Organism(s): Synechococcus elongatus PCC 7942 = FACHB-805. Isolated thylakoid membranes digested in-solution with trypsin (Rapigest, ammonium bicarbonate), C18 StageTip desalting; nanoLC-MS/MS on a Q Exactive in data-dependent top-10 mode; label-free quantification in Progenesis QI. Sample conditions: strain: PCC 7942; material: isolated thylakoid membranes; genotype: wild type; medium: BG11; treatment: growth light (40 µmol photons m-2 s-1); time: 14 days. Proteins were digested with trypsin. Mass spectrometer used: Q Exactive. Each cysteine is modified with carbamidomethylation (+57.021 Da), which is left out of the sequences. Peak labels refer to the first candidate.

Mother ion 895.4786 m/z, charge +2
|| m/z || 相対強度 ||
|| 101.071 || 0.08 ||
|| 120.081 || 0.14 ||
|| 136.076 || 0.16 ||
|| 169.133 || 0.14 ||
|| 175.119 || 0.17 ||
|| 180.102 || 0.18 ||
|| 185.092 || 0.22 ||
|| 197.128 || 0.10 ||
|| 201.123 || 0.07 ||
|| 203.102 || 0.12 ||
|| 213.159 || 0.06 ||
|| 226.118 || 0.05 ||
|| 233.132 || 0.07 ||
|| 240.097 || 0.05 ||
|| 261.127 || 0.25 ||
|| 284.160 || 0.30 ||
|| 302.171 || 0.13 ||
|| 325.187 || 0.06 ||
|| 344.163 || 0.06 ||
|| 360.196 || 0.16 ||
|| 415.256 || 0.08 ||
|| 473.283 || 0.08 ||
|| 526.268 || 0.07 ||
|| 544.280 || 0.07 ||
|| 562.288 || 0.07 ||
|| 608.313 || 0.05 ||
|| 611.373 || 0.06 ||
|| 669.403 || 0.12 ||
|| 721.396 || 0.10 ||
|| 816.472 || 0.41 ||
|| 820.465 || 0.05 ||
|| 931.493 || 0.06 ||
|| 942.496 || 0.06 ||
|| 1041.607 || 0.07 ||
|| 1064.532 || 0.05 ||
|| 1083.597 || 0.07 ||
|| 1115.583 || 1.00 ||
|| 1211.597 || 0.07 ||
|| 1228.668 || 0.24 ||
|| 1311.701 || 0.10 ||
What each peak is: 175.119 (y1) | 360.196 (y3) | 473.283 (y4) | 669.403 (y6) | 816.472 (y7) | 931.493 (y8) | 1115.583 (y10) | 1228.668 (y11) | 203.102 (b2) | 302.171 (b3) | 415.256 (b4) | 562.288 (b5) | 1311.701 (y12-CH4SO) | 185.092 (b2-H2O) | 284.160 (b3-H2O) | 544.280 (b5-H2O) | 611.373 (b6-CH4SO) | 169.133 (internal PV-CO) | 197.128 (internal PV) | 201.123 (internal TV) | 213.159 (internal VL) | 233.132 (internal LM[Oxidation]-CO) | 261.127 (internal LM[Oxidation]) | 120.081 (Imm-F)
Possible identities:
* TTVLM[Oxidation]LPSDFPVLANR, confident
Modified residues: oxidation on M5
Chemical formula: C80H132N20O24S
Monoisotopic mass: 1788.9444 Da
Error: -1.0 ppm
Explained intensity: 78%
Cleavage: one end was not made by the enzyme
Stretches of unproven order: P7-S8, P11-V12, A14-N15